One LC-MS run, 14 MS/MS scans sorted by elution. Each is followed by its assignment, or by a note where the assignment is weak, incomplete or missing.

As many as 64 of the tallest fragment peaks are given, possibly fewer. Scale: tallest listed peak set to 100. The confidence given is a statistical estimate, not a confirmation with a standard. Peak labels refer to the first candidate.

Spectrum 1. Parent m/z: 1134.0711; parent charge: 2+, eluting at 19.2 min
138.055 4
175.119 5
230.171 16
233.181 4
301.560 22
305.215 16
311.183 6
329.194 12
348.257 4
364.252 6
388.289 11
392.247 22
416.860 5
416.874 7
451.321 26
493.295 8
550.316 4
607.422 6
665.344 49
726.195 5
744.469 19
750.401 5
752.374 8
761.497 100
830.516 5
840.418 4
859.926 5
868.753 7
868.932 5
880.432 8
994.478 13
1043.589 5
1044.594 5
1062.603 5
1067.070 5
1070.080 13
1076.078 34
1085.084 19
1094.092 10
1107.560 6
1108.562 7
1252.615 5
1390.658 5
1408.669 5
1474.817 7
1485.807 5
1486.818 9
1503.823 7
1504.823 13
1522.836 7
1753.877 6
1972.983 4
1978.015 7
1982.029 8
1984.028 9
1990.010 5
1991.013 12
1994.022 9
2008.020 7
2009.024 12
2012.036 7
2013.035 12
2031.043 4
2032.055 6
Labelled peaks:
* 451.32 = y1 +K(tmtpro)
* 607.42 = y2 +R
* 761.50 = y4 +PG
* 392.25 = b1 +(tmtpro)-S
* 493.30 = b2 +T
* 550.32 = b3 +G
* 665.34 = b4 +D
* 752.37 = b5 +S
* 880.43 = b6 +Q
* 994.48 = b7 +N
* 1107.56 = b8 +L
* 744.47 = y4-NH3
* 830.52 = y5-H3PO4
* 1503.82 = y12-H3PO4
* 364.25 = a1
* 311.18 = int(PGR)
* 305.22 = intact tag
* 1108.56 = b8 iso1
* 1504.82 = y12-H3PO4 iso1
Proposed sequence: (tmtpro)-STGDSQNLGSSS(ph)PGRK(tmtpro) picked at isotope +1
Est. probability: 0.95
PTMs: a TMTpro tag on the N-terminus, phosphorylation on S12 and a TMTpro tag on K16
Elemental formula: C77[13C]14H155N24[15N]4O36P

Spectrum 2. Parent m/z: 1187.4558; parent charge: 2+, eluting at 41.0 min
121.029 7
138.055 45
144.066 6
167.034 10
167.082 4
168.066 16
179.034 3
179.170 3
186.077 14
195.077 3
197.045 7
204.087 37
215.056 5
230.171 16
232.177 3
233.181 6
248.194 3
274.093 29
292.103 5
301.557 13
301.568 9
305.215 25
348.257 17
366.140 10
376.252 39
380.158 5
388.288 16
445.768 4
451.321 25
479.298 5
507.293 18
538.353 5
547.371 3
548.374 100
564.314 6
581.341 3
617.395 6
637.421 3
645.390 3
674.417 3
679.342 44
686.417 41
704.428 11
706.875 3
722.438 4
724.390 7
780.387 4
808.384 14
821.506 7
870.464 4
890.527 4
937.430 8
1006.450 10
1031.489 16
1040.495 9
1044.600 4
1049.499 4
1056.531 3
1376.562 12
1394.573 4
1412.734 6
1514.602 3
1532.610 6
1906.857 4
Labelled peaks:
* 451.32 = y1 +K(tmtpro)
* 548.37 = y2 +P
* 376.25 = b1 +(tmtpro)-A
* 507.29 = b2 +M
* 564.31 = b3 +G
* 679.34 = b4 +D
* 808.38 = b5 +E
* 937.43 = b6 +E
* 617.40 = y3-H3PO4
* 704.43 = y4-H3PO4
* 1006.45 = b7-H3PO4
* 348.26 = a1
* 479.30 = a2
* 780.39 = a5
* 305.22 = intact tag
Proposed sequence: (tmtpro)-AMGDEES(ph)GES(ph)DSS(ph)PK(tmtpro)
Est. probability: 0.75
Not ruled out: (tmtpro)-AMGDEES(ph)GESDS(ph)S(ph)PK(tmtpro) (0.15); (tmtpro)-AMGDEESGES(ph)DS(ph)S(ph)PK(tmtpro) (0.05)
The site of the modification is ambiguous.

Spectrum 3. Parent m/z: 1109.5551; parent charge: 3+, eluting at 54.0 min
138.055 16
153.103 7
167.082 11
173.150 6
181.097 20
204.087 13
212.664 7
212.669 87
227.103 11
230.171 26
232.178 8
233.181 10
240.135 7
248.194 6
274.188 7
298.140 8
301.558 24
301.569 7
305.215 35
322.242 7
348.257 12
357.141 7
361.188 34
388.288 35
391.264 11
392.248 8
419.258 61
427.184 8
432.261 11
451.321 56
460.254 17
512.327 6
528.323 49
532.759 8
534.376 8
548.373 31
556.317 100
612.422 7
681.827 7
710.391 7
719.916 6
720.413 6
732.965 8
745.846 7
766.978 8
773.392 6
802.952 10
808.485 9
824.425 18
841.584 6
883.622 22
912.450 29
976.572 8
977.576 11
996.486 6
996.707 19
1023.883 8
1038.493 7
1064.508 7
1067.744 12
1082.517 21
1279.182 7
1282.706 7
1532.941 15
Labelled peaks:
* 451.32 = y1 +K(tmtpro)
* 883.62 = y2 +K(tmtpro)
* 996.71 = y3 +L
* 1067.74 = y4 +A
* 534.38 = y4 2+
* 612.42 = y6 2+ +GV
* 419.26 = b1 +(tmtpro)-N
* 556.32 = b2 +H
* 710.39 = b4 +PG
* 912.45 = b6 +SD
* 1082.52 = b8-H3PO4
* 391.26 = a1
* 528.32 = a2
* 298.14 = int(PEA)
* 357.14 = int(PGSD)
* 427.18 = int(PEAE)
* 305.22 = intact tag
Proposed sequence: (tmtpro)-NHPGSDTS(ph)PEAEASS(ph)GGGGVALK(tmtpro)K(tmtpro) picked at isotope +1
Est. probability: 0.35
Not ruled out: (tmtpro)-NHPGSDTS(ph)PEAEAS(ph)SGGGGVALK(tmtpro)K(tmtpro) picked at isotope +1 (0.35); (tmtpro)-NHPGSDT(ph)SPEAEASS(ph)GGGGVALK(tmtpro)K(tmtpro) picked at isotope +1 (0.05); (tmtpro)-NHPGSDT(ph)SPEAEAS(ph)SGGGGVALK(tmtpro)K(tmtpro) picked at isotope +1 (0.05)
The site of the modification is ambiguous.

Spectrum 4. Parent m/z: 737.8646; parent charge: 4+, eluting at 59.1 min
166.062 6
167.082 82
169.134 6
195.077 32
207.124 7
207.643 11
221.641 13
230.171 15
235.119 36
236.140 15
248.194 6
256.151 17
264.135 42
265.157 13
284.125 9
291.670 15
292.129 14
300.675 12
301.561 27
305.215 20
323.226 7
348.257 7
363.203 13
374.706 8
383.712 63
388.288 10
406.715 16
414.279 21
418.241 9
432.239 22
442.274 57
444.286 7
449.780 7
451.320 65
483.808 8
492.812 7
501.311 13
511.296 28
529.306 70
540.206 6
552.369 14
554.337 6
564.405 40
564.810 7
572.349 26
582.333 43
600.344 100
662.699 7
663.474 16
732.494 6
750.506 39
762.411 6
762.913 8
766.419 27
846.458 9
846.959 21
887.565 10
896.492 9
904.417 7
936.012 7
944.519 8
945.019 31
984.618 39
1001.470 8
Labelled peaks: none made
Proposed sequence: unidentified

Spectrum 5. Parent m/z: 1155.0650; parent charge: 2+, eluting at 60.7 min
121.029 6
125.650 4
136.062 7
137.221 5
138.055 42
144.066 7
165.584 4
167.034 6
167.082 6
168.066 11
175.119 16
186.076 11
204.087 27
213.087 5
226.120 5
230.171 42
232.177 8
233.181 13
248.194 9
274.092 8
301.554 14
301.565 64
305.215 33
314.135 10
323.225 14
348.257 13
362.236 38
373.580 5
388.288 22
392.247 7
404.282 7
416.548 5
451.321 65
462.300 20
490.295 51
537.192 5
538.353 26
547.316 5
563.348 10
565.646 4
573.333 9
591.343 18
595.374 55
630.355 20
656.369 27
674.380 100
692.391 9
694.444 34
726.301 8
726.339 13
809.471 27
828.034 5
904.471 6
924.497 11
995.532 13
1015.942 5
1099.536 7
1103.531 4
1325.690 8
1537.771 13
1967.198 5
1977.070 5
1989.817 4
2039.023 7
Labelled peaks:
* 451.32 = y1 +K(tmtpro)
* 538.35 = y2 +S
* 595.37 = y3 +G
* 694.44 = y4 +V
* 809.47 = y5 +D
* 924.50 = y6 +D
* 995.53 = y7 +A
* 362.24 = b1 +(tmtpro)-G
* 490.30 = b2 +Q
* 591.34 = b3 +T
* 692.39 = b4 +T
* 904.47 = b6 +PD
* 573.33 = b3-H2O
* 674.38 = b4-H2O
* 462.30 = a2
* 563.35 = a3
* 213.09 = int(PD)
* 314.14 = int(TPD)
* 305.22 = intact tag
Proposed sequence: (tmtpro)-GQTTPDT(ph)EVADDVGSK(tmtpro) picked at isotope +1
Est. probability: 0.98
PTMs: a TMTpro tag on the N-terminus, phosphorylation on T7 and a TMTpro tag on K16
Elemental formula: C81[13C]14H157N20[15N]4O39P
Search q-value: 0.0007

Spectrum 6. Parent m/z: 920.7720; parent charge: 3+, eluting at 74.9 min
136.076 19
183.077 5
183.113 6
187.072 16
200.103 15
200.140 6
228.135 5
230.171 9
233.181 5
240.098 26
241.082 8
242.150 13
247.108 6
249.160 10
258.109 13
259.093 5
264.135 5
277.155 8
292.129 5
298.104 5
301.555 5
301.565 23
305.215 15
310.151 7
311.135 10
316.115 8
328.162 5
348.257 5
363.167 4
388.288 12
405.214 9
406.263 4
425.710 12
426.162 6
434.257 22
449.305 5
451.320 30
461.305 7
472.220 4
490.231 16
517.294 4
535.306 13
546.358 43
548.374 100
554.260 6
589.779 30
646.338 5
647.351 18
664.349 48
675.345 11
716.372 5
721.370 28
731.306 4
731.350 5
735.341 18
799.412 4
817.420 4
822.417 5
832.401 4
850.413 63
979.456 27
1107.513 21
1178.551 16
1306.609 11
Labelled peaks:
* 434.26 = b1 +(tmtpro)-E
* 535.31 = b2 +T
* 664.35 = b3 +E
* 721.37 = b4 +G
* 850.41 = b5 +E
* 979.46 = b6 +E
* 1107.51 = b7 +Q
* 1178.55 = b8 +A
* 1306.61 = b9 +Q
* 517.29 = b2-H2O
* 646.34 = b3-H2O
* 832.40 = b5-H2O
* 406.26 = a1
* 822.42 = a5
* 298.10 = int(EGE-H2O)
* 316.12 = int(EGE)
* 328.16 = int(QAQ)
* 305.22 = intact tag
Proposed sequence: (tmtpro)-ETEGEEQAQLLHVSSPNLASDSD
Est. probability: 0.90
PTMs: a TMTpro tag on the N-terminus
Elemental formula: C108[13C]7H183N29[15N]2O47
Specificity: one end was not made by the enzyme

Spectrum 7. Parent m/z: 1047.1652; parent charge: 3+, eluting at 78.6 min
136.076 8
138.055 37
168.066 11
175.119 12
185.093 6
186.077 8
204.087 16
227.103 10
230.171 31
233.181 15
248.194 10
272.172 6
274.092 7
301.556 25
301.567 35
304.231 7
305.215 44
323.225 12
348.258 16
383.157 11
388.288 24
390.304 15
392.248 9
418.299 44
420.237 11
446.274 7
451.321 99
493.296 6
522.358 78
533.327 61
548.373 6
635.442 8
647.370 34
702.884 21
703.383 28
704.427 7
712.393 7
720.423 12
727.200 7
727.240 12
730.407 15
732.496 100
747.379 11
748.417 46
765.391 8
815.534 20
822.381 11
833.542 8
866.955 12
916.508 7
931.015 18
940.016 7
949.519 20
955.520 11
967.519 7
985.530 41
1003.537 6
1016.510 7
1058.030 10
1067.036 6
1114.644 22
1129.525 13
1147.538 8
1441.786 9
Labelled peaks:
* 451.32 = y1 +K(tmtpro)
* 522.36 = y2 +A
* 635.44 = y3 +I
* 732.50 = y4 +P
* 833.54 = y5 +T
* 418.30 = b1 +(tmtpro)-L
* 533.33 = b2 +D
* 647.37 = b3 +N
* 748.42 = b4 +T
* 916.51 = b6 +PA
* 815.53 = y5-H2O
* 1114.64 = y8-H3PO4
* 1441.79 = y11-H3PO4
* 1147.54 = y18-H3PO4 2+
* 730.41 = b4-H2O
* 985.53 = b7-H3PO4
* 390.30 = a1
* 720.42 = a4
* 227.10 = int(EP)
* 305.22 = intact tag
Proposed sequence: (tmtpro)-LDNTPAS(ph)PPRS(ph)PTEPS(ph)DTPIAK(tmtpro)
Est. probability: 0.55
Not ruled out: (tmtpro)-LDNTPAS(ph)PPRS(ph)PTEPSDT(ph)PIAK(tmtpro) (0.30)
The site of the modification is ambiguous.

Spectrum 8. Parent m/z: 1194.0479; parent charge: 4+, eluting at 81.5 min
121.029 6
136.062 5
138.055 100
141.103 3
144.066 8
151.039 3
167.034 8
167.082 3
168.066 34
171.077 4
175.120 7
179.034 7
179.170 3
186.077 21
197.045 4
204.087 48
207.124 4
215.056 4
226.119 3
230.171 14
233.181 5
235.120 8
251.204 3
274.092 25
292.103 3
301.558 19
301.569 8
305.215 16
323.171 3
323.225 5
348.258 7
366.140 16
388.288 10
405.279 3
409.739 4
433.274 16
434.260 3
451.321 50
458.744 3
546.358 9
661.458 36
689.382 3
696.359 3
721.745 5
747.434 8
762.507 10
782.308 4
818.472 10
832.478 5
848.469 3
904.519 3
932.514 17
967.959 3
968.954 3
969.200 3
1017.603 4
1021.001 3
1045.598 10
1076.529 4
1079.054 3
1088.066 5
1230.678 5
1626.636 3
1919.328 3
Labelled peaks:
* 451.32 = y1 +K(tmtpro)
* 661.46 = y3 +PI
* 762.51 = y4 +T
* 832.48 = y11 2+
* 433.27 = b1 +(tmtpro)-Q
* 546.36 = b2 +L
* 747.43 = b4 +SN
* 818.47 = b5 +A
* 932.51 = b6 +N
* 1045.60 = b7 +I
* 1230.68 = b9 +GQ
* 1079.05 = y15-NH3 2+
* 405.28 = a1
* 904.52 = a6
* 1017.60 = a7
* 305.22 = intact tag
Proposed sequence: (tmtpro)-QLSNANIGQS(ph)PHTDDHS(ph)DTDHEEDRDNQQFLTPIK(tmtpro) picked at isotope +2
Est. probability: 0.30
Not ruled out: (tmtpro)-QLSNANIGQS(ph)PHT(ph)DDHSDTDHEEDRDNQQFLTPIK(tmtpro) picked at isotope +2 (0.20); (tmtpro)-QLSNANIGQS(ph)PHTDDHSDT(ph)DHEEDRDNQQFLTPIK(tmtpro) picked at isotope +2 (0.20)
The site of the modification is ambiguous.

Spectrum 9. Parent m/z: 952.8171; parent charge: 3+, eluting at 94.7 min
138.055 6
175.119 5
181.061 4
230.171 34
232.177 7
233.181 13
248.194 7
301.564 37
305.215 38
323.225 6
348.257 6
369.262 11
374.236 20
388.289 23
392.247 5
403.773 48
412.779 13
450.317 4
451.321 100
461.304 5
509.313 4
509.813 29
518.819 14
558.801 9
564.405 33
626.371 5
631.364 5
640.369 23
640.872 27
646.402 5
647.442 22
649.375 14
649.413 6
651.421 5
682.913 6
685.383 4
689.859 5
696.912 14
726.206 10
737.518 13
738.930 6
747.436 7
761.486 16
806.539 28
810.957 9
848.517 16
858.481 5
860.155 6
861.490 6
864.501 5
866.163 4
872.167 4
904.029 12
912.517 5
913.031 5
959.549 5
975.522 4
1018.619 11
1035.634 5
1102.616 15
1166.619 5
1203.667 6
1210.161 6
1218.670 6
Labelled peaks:
* 451.32 = y1 +K(tmtpro)
* 564.41 = y2 +L
* 912.52 = y5 +SNM(ox)
* 737.52 = b1 +(tmtpro)-K(tmtpro)
* 369.26 = b1 2+
* 558.80 = b4 2+ +S(ph)PD
* 647.44 = y3-CH4SO
* 761.49 = y4-CH4SO
* 848.52 = y5-CH4SO
* 1166.62 = y8-H3PO4
* 806.54 = b2-H3PO4
* 403.77 = b2-H3PO4 2+
* 1018.62 = b4-H3PO4
* 509.81 = b4-H3PO4 2+
* 640.37 = b6-H3PO4 2+
* 696.91 = b7-H3PO4 2+
* 747.44 = b8-H3PO4 2+
* 305.22 = intact tag
* 640.87 = b6-H3PO4 2+ iso1
Proposed sequence: (tmtpro)-K(tmtpro)S(ph)PDFNLTGS(ph)QSNM(ox)LK(tmtpro) picked at isotope +1
Est. probability: 0.85
PTMs: a TMTpro tag on the N-terminus, a TMTpro tag on K1, phosphorylation on S2, phosphorylation on S10, oxidation on M14 and a TMTpro tag on K16
Elemental formula: C99[13C]21H200N24[15N]6O42P2S

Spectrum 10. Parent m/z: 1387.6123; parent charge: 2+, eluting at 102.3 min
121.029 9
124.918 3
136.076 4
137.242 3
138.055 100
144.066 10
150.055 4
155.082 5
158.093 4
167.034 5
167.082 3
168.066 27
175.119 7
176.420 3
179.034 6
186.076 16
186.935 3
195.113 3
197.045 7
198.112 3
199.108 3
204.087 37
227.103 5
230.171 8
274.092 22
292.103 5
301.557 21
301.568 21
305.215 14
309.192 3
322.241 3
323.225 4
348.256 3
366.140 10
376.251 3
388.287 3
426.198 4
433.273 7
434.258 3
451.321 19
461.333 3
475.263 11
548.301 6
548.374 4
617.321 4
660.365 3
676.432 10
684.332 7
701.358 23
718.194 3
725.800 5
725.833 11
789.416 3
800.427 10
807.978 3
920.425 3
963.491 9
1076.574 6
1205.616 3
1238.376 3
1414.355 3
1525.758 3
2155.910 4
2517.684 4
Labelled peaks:
* 175.12 = y1 +R
* 475.26 = y4 +AQT
* 701.36 = y6 +PE
* 800.43 = y7 +V
* 963.49 = y8 +Y
* 1076.57 = y9 +I
* 1205.62 = y10 +E
* 433.27 = b1 +(tmtpro)-Q
* 548.30 = b2 +N(deam)
* 158.09 = y1-NH3
* 684.33 = y6-NH3
* 617.32 = b3-H3PO4
* 136.08 = imm(Y)
* 305.22 = intact tag
Proposed sequence: (tmtpro)-QN(deam)S(ph)AT(ph)ESADSIEIYVPEAQTR
Est. probability: 0.70
Not ruled out: (tmtpro)-Q(deam)NS(ph)AT(ph)ESADSIEIYVPEAQTR (0.15)

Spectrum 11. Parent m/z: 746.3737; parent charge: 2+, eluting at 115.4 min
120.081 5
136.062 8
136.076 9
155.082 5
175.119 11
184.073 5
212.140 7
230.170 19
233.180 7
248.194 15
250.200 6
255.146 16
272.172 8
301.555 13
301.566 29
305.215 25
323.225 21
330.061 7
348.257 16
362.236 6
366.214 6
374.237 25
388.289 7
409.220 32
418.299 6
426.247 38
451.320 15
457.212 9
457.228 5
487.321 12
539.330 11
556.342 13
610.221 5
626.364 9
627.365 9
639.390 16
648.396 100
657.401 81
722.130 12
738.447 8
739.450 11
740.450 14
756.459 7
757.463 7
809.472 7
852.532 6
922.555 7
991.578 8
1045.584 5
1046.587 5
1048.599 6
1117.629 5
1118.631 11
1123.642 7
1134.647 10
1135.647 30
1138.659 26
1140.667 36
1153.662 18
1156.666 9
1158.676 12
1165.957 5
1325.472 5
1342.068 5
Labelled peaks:
* 175.12 = y1 +R
* 272.17 = y2 +P
* 426.25 = y4 +PG
* 539.33 = y5 +L
* 626.36 = y6 +S
* 739.45 = y7 +L
* 255.15 = y2-NH3
* 409.22 = y4-NH3
* 487.32 = b2-H3PO4
* 305.22 = intact tag
* 627.37 = y6 iso1
* 740.45 = y7 iso1
Proposed sequence: (tmtpro)-S(ph)LS(ph)LSLPGPR picked at isotope +1
Est. probability: 0.99
PTMs: a TMTpro tag on the N-terminus, phosphorylation on S1 and phosphorylation on S3
Elemental formula: C53[13C]7H106N14[15N]2O23P2
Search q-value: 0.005

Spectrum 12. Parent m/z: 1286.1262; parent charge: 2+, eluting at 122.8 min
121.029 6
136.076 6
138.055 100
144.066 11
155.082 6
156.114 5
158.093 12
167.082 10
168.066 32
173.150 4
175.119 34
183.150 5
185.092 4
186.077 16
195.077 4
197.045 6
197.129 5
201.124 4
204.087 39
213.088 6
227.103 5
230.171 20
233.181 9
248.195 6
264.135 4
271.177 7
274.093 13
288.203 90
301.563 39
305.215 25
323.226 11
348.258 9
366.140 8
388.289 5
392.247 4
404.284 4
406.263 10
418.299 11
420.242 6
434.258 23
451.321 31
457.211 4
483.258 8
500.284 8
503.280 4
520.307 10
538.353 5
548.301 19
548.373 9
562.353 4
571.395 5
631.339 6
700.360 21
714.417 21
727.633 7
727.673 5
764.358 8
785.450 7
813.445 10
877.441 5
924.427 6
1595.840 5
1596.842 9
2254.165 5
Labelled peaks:
* 175.12 = y1 +R
* 288.20 = y2 +L
* 500.28 = y4 +PD
* 714.42 = y6 +LT
* 1595.84 = y14
* 434.26 = b1 +(tmtpro)-E
* 548.30 = b2 +N
* 158.09 = y1-NH3
* 271.18 = y2-NH3
* 483.26 = y4-NH3
* 631.34 = b3-CH4SO
* 764.36 = b4-H3PO4
* 877.44 = b5-H3PO4
* 406.26 = a1
* 520.31 = a2
* 305.22 = intact tag
* 1596.84 = y14 iso1
Proposed sequence: (tmtpro)-ENM(ox)S(ph)LPSNLQLNDLTPDLR picked at isotope +1
Est. probability: 0.65
Not ruled out: (tmtpro)-ENM(ox)S(ph)LPSNLQLN(deam)DLTPDLR (0.10); (tmtpro)-ENM(ox)S(ph)LPSN(deam)LQLNDLTPDLR (0.05); (tmtpro)-ENM(ox)S(ph)LPSNLQ(deam)LNDLTPDLR (0.05)
The 1 Da shift has two readings: isotope or deamidation.

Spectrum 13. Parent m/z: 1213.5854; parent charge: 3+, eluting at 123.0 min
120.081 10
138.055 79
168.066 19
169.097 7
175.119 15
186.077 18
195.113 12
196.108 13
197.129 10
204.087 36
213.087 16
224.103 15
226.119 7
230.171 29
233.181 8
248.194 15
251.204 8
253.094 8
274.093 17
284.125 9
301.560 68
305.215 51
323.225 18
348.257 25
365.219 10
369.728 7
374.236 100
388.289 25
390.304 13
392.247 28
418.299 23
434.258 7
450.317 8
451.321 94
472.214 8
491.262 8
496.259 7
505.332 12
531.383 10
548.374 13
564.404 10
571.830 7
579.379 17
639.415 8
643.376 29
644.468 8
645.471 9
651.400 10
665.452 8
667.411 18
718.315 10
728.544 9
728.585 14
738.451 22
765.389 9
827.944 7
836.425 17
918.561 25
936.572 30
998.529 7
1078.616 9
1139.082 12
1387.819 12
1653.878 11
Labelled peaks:
* 451.32 = y1 +K(tmtpro)
* 564.40 = y2 +L
* 665.45 = y3 +T
* 936.57 = y6 +PSS
* 472.21 = b1 +(tmtpro)-S(ph)
* 765.39 = b4 +PPV
* 836.43 = b5 +A
* 918.56 = y6-H2O
* 571.83 = y8-H3PO4 2+
* 1653.88 = y13-H3PO4
* 667.41 = b4-H3PO4
* 738.45 = b5-H3PO4
* 998.53 = b7-H3PO4
* 284.13 = int(PDA)
* 365.22 = int(PPVA)
* 496.26 = int(PPVAM)
* 305.22 = intact tag
Proposed sequence: (tmtpro)-S(ph)PPVAMETASTGMAAVPDALDHS(ph)PSSTLK(tmtpro) picked at isotope +2
Est. probability: 0.80

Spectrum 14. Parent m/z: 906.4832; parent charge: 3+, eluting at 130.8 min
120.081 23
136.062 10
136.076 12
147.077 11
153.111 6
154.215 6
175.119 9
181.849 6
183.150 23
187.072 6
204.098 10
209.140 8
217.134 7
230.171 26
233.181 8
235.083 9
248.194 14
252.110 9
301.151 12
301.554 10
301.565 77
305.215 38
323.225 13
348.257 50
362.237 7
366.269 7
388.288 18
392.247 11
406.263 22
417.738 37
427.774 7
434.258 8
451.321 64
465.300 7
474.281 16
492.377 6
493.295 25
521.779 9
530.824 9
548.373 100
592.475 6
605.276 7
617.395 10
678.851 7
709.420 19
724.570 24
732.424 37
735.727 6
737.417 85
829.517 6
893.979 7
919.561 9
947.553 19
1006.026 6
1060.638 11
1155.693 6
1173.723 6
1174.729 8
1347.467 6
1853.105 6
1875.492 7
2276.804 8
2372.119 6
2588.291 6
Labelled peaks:
* 451.32 = y1 +K(tmtpro)
* 548.37 = y2 +P
* 406.26 = b1 +(tmtpro)-T
* 493.30 = b2 +S
* 737.42 = b4 +PF
* 947.55 = b6 +PI
* 1060.64 = b7 +L
* 1173.72 = b8 +L
* 617.40 = y3-H3PO4
* 732.42 = y4-H3PO4
* 465.30 = a2
* 709.42 = a4
* 919.56 = a6
* 120.08 = imm(F)
* 305.22 = intact tag
* 1174.73 = b8 iso1
Proposed sequence: (tmtpro)-TSPFPILLSFENHVDS(ph)PK(tmtpro) picked at isotope +1
Est. probability: 0.98
PTMs: a TMTpro tag on the N-terminus, phosphorylation on S16 and a TMTpro tag on K18
Elemental formula: C110[13C]14H193N24[15N]4O37P

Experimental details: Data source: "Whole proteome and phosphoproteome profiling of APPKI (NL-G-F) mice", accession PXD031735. The sample was taken from Mus musculus. Brain proteome and phosphoproteome of APP knock-in (NL-G-F) mice were profiled with TMT labelling and compared with wild type controls to understand molecular changes in amyloid pathology. The sample: material: brain. Proteins were proteolysed with trypsin. Data were collected with HCD fragmentation on Q Exactive HF.